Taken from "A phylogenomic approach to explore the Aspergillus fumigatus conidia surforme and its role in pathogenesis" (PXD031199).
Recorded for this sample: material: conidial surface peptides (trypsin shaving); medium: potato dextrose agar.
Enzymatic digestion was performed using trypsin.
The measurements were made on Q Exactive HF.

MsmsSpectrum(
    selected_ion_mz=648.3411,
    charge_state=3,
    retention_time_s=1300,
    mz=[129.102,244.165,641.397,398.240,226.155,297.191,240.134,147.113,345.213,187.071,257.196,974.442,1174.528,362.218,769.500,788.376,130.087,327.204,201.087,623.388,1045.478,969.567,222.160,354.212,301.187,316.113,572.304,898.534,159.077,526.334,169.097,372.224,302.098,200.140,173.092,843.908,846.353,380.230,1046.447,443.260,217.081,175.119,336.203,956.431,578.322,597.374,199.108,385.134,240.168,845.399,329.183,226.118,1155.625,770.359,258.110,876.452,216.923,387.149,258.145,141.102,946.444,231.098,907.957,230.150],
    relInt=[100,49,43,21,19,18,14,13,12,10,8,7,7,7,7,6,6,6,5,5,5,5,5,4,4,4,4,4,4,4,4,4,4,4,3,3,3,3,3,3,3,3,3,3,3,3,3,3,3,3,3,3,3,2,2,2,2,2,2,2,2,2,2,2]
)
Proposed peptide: KKDAETDGEAEKPAKTPK (confidence 99%)
Molecular formula: C82H139N23O31 | Theoretical neutral mass: 1942.0007 Da | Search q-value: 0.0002 | Order not shown by the fragments: T6-D7, P13-K15
Matched peaks: 129.102 b2^2 | 130.087 y1-NH3 | 141.102 internal PA-CO | 147.113 y1 | 159.077 internal DA-CO | 169.097 internal PA | 173.092 internal AE-CO | 187.071 internal DA | 199.108 internal TP | 200.140 internal AK | 201.087 internal AE | 217.081 internal TD | 226.155 y2-H2O | 230.150 internal KT | 231.098 internal ET | 240.134 internal EK-H2O | 240.168 b2-NH3 | 244.165 y2 | 257.196 b2 | 258.110 internal GEA | 258.145 internal EK | 297.191 internal KPA | 301.187 internal AKT | 302.098 internal DGE | 316.113 internal DAE | 327.204 y3-H2O | 329.183 internal AEK | 345.213 y3 | 354.212 b3-H2O | 372.224 b3 | 387.149 internal GEAE | 398.240 internal PAKT | 443.260 b4 | 526.334 y5-H2O | 572.304 b5 | 578.322 y11^2 | 623.388 y6-H2O | 641.397 y6 | 769.500 y7 | 770.359 b7-H2O | 788.376 b7 | 843.908 y16^2 | 845.399 b8 | 898.534 y8 | 907.957 y17^2 | 946.444 a9 | 956.431 b9-H2O | 969.567 y9 | 974.442 b9 | 1045.478 b10 | 1155.625 y11 | 1174.528 b11